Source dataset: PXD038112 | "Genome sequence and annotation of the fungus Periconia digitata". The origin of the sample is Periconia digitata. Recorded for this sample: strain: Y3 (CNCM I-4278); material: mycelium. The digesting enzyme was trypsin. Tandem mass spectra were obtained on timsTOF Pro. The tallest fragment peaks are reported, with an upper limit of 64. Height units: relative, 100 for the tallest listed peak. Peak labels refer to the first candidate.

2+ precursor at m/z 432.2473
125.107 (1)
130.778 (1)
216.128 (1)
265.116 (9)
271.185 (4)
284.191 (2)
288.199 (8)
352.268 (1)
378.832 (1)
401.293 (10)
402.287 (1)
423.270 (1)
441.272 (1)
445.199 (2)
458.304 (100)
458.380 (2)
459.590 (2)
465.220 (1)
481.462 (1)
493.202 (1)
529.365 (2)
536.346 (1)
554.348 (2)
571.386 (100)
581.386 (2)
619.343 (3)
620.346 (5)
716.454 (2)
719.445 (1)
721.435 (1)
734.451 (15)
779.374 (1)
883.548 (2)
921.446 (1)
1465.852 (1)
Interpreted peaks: {"265.116": "a2", "288.199": "y2", "441.272": "y4-NH3", "445.199": "b4-H2O", "458.304": "y4", "571.386": "y5", "734.451": "y6"}
Peptide: EYIGILR (almost certain)
PTMs: none
Matched intensity: 81%
Organism: Periconia digitata
Neutral mass: 862.480 Da